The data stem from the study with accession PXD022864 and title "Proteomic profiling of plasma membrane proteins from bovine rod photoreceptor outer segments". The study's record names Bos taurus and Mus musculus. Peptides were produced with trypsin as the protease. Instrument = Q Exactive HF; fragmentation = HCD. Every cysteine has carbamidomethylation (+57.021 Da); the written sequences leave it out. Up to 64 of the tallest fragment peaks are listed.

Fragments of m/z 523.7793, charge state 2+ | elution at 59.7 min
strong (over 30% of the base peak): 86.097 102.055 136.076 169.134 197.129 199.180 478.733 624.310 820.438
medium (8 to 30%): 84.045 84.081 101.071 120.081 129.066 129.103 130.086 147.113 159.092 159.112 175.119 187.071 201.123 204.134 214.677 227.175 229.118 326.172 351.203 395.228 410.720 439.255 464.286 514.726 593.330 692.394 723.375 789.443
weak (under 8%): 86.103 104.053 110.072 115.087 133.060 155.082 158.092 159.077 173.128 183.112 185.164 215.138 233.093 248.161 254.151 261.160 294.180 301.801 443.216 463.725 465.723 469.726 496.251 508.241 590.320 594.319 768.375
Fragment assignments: y1 +K at 147.113 | y2 +G at 204.134 | y3 +F at 351.203 | y4 +L at 464.286 | y5 +E at 593.330 | y6 +V at 692.394 | y7 +P at 789.443 | y7^2 at 395.228 | b2 +AG at 129.066 | y1-H2O at 129.103 | y1-NH3 at 130.086 | a2 at 101.071 | int EPV at 326.172 | int PVEL at 439.255 | immonium E-H2O at 84.045 | immonium K-NH3 at 84.081 | immonium L/I at 86.097 | immonium E at 102.055 | immonium F at 120.081
Candidate: AGEPVELFGK (prob. 0.99)
Formula: C48H75N11O15
Calculated mass: 1045.5444 Da
Precursor mass error: -0.3 ppm
Intensity explained: 41%
Protein match: Myosin light chain kinase, smooth muscle (Mylk, Q6PDN3)
Protein positions: 1273-1282
Precursor neutral mass: 1045.544 Da